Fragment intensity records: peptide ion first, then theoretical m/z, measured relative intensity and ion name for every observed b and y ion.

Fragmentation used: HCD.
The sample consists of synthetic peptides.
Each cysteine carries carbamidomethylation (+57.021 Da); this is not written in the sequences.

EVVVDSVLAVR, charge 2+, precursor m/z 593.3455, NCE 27
[175.119,5.0] y1
[229.118,49.0] b2
[274.187,5.0] y2
[328.187,28.0] b3
[345.224,14.0] y3
[427.255,4.0] b4
[429.756,3.0] y8++
[458.309,23.0] y4
[479.290,5.0] y9++
[542.282,1.0] b5
[557.377,11.0] y5
[629.314,1.0] b6
[644.409,33.0] y6
[759.436,100.0] y7
[858.504,76.0] y8
[957.573,52.0] y9

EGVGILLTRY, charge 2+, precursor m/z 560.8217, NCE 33
[182.081,4.0] y1
[187.071,21.0] b2
[286.140,5.0] b3
[338.182,5.0] y2
[343.161,8.0] b4
[439.230,24.0] y3
[456.245,2.0] b5
[552.314,48.0] y4
[569.329,1.0] b6
[665.398,100.0] y5
[778.482,15.0] y6
[835.504,70.0] y7
[934.572,4.0] y8
[991.594,3.0] y9

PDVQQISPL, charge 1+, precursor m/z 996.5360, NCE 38
[213.087,100.0] b2
[229.155,17.0] y2
[312.155,64.0] b3
[316.187,9.0] y3
[440.214,39.0] b4
[568.273,24.0] b5

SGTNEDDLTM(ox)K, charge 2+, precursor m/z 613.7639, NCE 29
[145.061,19.0] b2
[147.113,24.0] y1
[246.108,32.0] b3
[294.148,37.0] y2
[360.151,7.0] b4
[395.196,64.0] y3
[489.194,14.0] b5
[491.213,14.0] y8++
[508.280,30.0] y4
[541.737,20.0] y9++
[570.248,4.0] y10++
[604.221,4.0] b6
[623.307,40.0] y5
[719.248,4.0] b7
[738.334,100.0] y6
[832.332,3.0] b8
[867.376,70.0] y7
[981.419,60.0] y8
[1082.467,7.0] y9
[1139.489,3.0] y10

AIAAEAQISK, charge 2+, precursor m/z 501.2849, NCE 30
[147.113,9.0] y1
[185.128,47.0] b2
[234.145,7.0] y2
[256.166,17.0] b3
[327.203,2.0] b4
[347.229,7.0] y3
[373.706,2.0] y7++
[465.766,2.0] y9++
[475.287,4.0] y4
[546.325,14.0] y5
[675.367,23.0] y6
[746.404,32.0] y7
[817.441,100.0] y8

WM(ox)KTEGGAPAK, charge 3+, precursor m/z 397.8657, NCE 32
[147.113,39.0] y1
[158.105,8.0] y3++
[193.624,2.0] y4++
[218.150,18.0] y2
[315.203,100.0] y3
[334.122,4.0] b2
[365.690,2.0] y8++
[386.240,10.0] y4
[429.738,7.0] y9++
[439.197,2.0] b8++
[443.261,13.0] y5
[500.283,54.0] y6
[503.255,18.0] y10++
[563.265,2.0] b4
[629.325,22.0] y7
[692.307,2.0] b5
[730.373,50.0] y8
[858.468,3.0] y9
[877.387,4.0] b8

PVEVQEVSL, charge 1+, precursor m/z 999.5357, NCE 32
[197.128,28.0] b2
[219.134,5.0] y2
[318.202,1.0] y3
[326.171,100.0] b3
[425.239,51.0] b4
[553.298,30.0] b5
[575.304,3.0] y5
[682.341,60.0] b6
[781.409,15.0] b7
[868.441,5.0] b8

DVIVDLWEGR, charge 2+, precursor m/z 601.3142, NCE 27
[175.119,1.0] y1
[215.103,60.0] b2
[232.140,9.0] y2
[328.187,58.0] b3
[361.183,10.0] y3
[427.255,7.0] b4
[437.725,1.0] y7++
[494.267,8.0] y8++
[542.282,6.0] b5
[547.262,32.0] y4
[655.366,3.0] b6
[660.346,25.0] y5
[775.373,98.0] y6
[874.442,100.0] y7
[987.526,46.0] y8

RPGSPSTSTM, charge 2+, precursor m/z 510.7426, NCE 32
[150.058,100.0] y1
[251.106,78.0] y2
[254.161,23.0] b2
[398.215,25.0] b4
[582.299,44.0] b6
[683.347,90.0] b7
[770.379,94.0] b8
[871.427,63.0] b9